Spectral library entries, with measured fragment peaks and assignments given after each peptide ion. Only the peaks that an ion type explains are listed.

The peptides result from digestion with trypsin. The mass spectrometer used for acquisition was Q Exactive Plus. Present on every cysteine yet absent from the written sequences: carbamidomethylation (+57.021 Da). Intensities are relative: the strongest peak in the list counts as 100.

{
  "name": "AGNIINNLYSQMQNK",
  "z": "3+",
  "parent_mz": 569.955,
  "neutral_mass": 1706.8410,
  "mz_array": [129.0656,129.1021,130.0857,136.0755,147.1126,200.1394,216.0973,228.1328,229.0927,243.1087,260.1059,261.1551,328.1974,342.1773,356.1917,372.1889,389.2136,469.2751,520.2526,583.3195,631.2876,648.3140,680.3379,697.3659,735.3436,793.4203,810.4454,898.4081],
  "intensity_array": [7,22,5,100,13,15,14,13,16,54,8,20,27,21,22,5,8,7,33,5,7,6,35,26,73,16,7,71],
  "ion": ["b2","y1-H2O","y1-NH3","Y immonium","y1","internal-NI-CO","internal-SQ","internal-NI","internal-NN","b3","internal-QM","y2","a4","internal-INN","b4","y3-NH3","y3","b5","y4","b6","y5-NH3","y5","b7-NH3","b7","y6","b8-NH3","b8","y7"]
}
Estimated confidence: very high

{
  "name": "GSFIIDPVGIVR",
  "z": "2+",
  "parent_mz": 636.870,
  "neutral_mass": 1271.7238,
  "mz_array": [120.0810,175.1199,233.1655,261.1594,274.1188,274.1846,292.1295,342.2050,377.2194,387.2028,405.2130,444.2929,640.4143,755.4426,868.5255,981.6132],
  "intensity_array": [59,8,11,3,54,2,26,1,15,3,21,4,100,49,57,10],
  "ion": ["F immonium","y1","internal-FI-CO","internal-FI","b3-H2O","y2","b3","internal-IID","a4","b4-H2O","b4","y4","y6","y7","y8","y9"]
}
Estimated confidence: very high

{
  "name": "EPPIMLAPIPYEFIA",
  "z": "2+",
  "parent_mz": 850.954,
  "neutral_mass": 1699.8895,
  "mz_array": [120.0808,183.1489,203.1385,209.0918,211.1441,227.1019,233.1280,233.1638,249.1230,261.1227,261.1587,277.1173,293.1118,306.1440,308.1966,342.1825,350.2077,390.1648,419.2276,437.2399,439.2370,440.1786,455.2684,526.3018,537.2339,550.2684,552.3223,568.2786,600.3019,623.3575,650.3183,653.3664,663.3523,681.3625,721.3523,724.4070,734.3896,739.3653,747.3685,752.3997,831.4484,931.4946,944.5267,949.4978,962.5357,1222.6505,1351.6946,1498.7649],
  "intensity_array": [58,16,14,3,5,2,19,15,2,30,8,6,2,3,7,4,2,100,23,3,6,3,3,4,34,38,8,6,11,13,14,3,27,22,2,3,28,14,7,44,3,2,5,3,72,5,18,9],
  "ion": ["F immonium","internal-PI-CO","y2","b2-H2O","internal-PI","b2","internal-PY-CO","internal-FI-CO","internal-EF-CO","internal-PY","internal-FI","internal-EF","internal-YE","b3-H2O","internal-PPI","internal-PIM","y3","internal-PYE","b4-H2O","b4","internal-PPIM","internal-YEF","internal-PIML","internal-PIMLA","internal-PYEF","b5-H2O","internal-PPIML","b5","internal-PIPYE","internal-PPIMLA","internal-PYEFI","a6","b6-H2O","b6","y6-H2O","a7","b7-H2O","y6","internal-PIPYEF","b7","b8-H2O","y8-H2O","b9-H2O","y8","b9","b11","b12","b13"]
}
Estimated confidence: very high